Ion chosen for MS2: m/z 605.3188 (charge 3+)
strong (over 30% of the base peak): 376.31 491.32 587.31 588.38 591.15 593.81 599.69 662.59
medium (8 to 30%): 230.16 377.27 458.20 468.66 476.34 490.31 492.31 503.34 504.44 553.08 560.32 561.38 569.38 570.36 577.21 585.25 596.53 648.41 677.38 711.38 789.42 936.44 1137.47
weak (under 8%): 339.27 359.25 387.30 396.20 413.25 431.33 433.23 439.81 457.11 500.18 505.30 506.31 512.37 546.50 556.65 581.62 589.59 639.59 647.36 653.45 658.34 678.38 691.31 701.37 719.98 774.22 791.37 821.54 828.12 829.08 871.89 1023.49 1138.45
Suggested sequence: (+229.16)-WLEMFSNWDK(+229.16)
Probability: 99%
Elemental formula: C80[13C]8H126N16[15N]2O21S | Theoretical neutral mass: 1812.9275 Da | Bond coverage: 7 of 9 | Source protein: TBC1 domain family member 10B (Tbc1d10b, Q8BHL3) | Protein positions: 321-330 | Observed mass: 1812.935 Da | Residues whose order the peaks leave open: W1-E3
Ion assignments:
mz,ion
339.27,y3++
359.25,y1-NH3+
376.31,y1+
377.27,y1+ isotope
396.20,y4++
439.81,y5++
468.66,b5++
491.32,y2+
492.31,y2+ isotope
503.34,b6-H2O++
560.32,b7-H2O++
569.38,b7++
599.69,p-H2O+++
653.45,b8-H2O++
658.34,b3+
662.59,b8++
677.38,y3+
678.38,y3+ isotope
719.98,b9++
789.42,b4+
791.37,y4+
936.44,b5+
1023.49,b6+
1137.47,b7+
1138.45,b7+ isotope

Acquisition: Taxon: Mus musculus. Digested with trypsin. The mass spectrometer used was LTQ Orbitrap Velos, with CID as the fragmentation method. Low-resolution MS/MS; allow 0.5 m/z on fragment masses.